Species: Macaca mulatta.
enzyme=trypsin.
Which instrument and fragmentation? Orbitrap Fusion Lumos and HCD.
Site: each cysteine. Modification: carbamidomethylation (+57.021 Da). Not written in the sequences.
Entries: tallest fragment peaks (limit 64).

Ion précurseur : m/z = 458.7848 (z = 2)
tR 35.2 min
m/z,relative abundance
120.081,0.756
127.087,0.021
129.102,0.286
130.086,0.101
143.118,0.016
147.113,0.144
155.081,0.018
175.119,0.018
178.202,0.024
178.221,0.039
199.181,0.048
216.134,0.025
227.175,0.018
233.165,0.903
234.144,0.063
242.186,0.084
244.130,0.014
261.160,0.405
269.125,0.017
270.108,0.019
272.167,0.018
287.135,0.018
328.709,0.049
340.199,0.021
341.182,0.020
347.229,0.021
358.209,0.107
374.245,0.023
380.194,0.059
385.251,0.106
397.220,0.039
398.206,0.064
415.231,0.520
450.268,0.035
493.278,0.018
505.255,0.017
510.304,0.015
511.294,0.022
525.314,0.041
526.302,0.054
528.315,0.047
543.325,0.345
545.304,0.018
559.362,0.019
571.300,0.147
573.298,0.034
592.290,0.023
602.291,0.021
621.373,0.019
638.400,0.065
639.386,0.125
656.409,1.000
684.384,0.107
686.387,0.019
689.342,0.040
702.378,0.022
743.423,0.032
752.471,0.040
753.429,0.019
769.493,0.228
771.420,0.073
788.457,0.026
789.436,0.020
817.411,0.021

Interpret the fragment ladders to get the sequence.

The precursor ion (m/z 458.7848, charge 2+) has a neutral mass of 915.555 Da.

y series, read from the C-terminus, beginning at water plus a proton (19.018):
y1 147.113: +128.095 = K
y3 358.209: +211.096 = perhaps N + P (order unknown)
y4 415.231: +57.022 = G
y5 543.325: +128.094 = K
y7 769.493: +226.168 = maybe L/I + L/I
MH+ minus the last y ion: 147.07 = F

The b-ion series, read from the N-terminus, with a start of 1.007 (one proton):
b2 261.160: +260.153 = perhaps F + L/I (order unknown)
b3 374.245: +113.085 = L/I
b5 559.362: +185.117 = perhaps G + K (order unknown)
b6 656.409: +97.047 = P
Going from the last b ion to the whole peptide (MH+ minus water): 242.14 = perhaps E + L/I, or K + N (order unknown)

Between the cleavages of b 261.160 and y 769.493, by the precursor mass: 113.08 = L/I
Between the cleavages of b 656.409 and y 147.113, by the precursor mass: 114.05 = N

FLLKGPNK, calculated mass 915.554 Da, is the peptide that was matched. Note that the steps do not separate L from I.

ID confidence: 0.99
Ions assigned:
147.11 → y1
358.21 → y3
415.23 → y4
543.33 → y5
272.17 → y5(2+)
769.49 → y7
385.25 → y7(2+)
261.16 → b2
374.25 → b3
559.36 → b5
656.41 → b6
328.71 → b6(2+)
129.10 → y1-H2O
130.09 → y1-NH3
244.13 → y2-NH3
340.20 → y3-H2O
341.18 → y3-NH3
397.22 → y4-H2O
398.21 → y4-NH3
526.30 → y5-NH3
752.47 → y7-NH3
638.40 → b6-H2O
639.39 → b6-NH3
753.43 → b7-NH3
233.17 → a2
450.27 → precursor-NH3(2+)
127.09 → int(GP-CO)
155.08 → int(GP)
199.18 → int(LL-CO)
227.18 → int(LL)
242.19 → int(LK)
269.13 → int(GPN)
120.08 → imm. F
Probable second peptide in the scan: RVWELSK (2+, m/z 459.26): y2 234.14, y3 347.23, b4 571.30, b5 684.38, b6 771.42